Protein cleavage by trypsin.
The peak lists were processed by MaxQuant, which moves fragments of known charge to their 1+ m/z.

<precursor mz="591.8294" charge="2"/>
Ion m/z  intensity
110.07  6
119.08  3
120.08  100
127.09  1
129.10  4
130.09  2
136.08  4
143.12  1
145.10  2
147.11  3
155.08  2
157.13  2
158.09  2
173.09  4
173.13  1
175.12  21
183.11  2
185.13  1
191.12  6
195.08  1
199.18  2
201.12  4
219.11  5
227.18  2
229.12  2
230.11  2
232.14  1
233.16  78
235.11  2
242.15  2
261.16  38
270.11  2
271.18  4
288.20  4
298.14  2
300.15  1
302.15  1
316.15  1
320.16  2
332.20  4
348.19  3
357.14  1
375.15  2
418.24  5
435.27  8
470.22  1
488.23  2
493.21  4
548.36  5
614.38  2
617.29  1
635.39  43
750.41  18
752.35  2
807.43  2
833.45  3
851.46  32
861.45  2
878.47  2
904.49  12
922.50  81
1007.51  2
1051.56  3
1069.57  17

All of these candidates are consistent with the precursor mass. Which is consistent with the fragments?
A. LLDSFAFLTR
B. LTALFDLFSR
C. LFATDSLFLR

C, namely LFATDSLFLR.

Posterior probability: 99%
Identified fragments: immonium F = 120.08, y8 = 922.50, a2 = 233.16, y5 = 635.39, b2 = 261.16, y7 = 851.46, y1 = 175.12, y6 = 750.41, y9 = 1069.57, y8-H2O = 904.49, y3 = 435.27, internal FA-CO = 191.12, internal FA = 219.11, y3-NH3 = 418.24, y4 = 548.36, b3 = 332.20, y2-NH3 = 271.18, y2 = 288.20, internal SL = 201.12, internal AT = 173.09, y9-H2O = 1051.56, y7-H2O = 833.45, internal SLF = 348.19, internal AT-CO = 145.10, y1-NH3 = 158.09, internal DSL-H2O = 298.14, internal ATDS = 375.15, internal FAT = 320.16, internal SL-H2O = 183.11, internal AT-H2O = 155.08, b6-H2O = 617.29, internal SL-CO = 173.13, internal FAT-H2O = 302.15, internal DSL = 316.15